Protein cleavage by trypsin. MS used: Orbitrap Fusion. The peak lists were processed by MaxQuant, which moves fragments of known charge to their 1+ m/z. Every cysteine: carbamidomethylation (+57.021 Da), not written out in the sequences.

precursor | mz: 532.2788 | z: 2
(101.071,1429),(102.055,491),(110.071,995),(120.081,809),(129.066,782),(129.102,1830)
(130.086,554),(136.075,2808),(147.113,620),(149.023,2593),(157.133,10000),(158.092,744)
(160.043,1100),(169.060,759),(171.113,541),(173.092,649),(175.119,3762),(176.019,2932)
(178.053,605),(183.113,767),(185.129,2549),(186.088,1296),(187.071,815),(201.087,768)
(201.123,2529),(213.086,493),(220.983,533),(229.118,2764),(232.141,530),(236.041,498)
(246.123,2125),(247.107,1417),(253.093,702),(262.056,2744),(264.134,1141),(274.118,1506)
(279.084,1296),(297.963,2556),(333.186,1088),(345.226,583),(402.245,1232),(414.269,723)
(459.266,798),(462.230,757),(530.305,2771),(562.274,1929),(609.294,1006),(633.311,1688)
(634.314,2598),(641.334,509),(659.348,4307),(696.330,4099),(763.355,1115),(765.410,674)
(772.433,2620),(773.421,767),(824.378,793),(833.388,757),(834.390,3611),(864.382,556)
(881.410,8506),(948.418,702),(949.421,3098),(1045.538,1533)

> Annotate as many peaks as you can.
175.119 y1 +R | 345.226 y3 +AV | 459.266 y4 +N | 530.305 y5 +A | 659.348 y6 +E | 772.433 y7 +I | 158.092 y1-17 | 641.334 y6-18 | 274.118 b2-18 | 101.071 a1 | 264.134 a2 | 102.055 imm E | 136.075 imm Y

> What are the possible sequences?
QYIEANAVR
Confidence: 99%

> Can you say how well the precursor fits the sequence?
Calculation gives m/z 532.2802, hence an error of -2.6 ppm.

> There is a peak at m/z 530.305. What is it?
For m/z 530.305, the assignment is y5: the last 5 residues (ANAVR), charge 1+.

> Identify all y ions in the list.
y1, y3, y4, y5, y6 and y7.

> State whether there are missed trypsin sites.
Missed cleavages: none.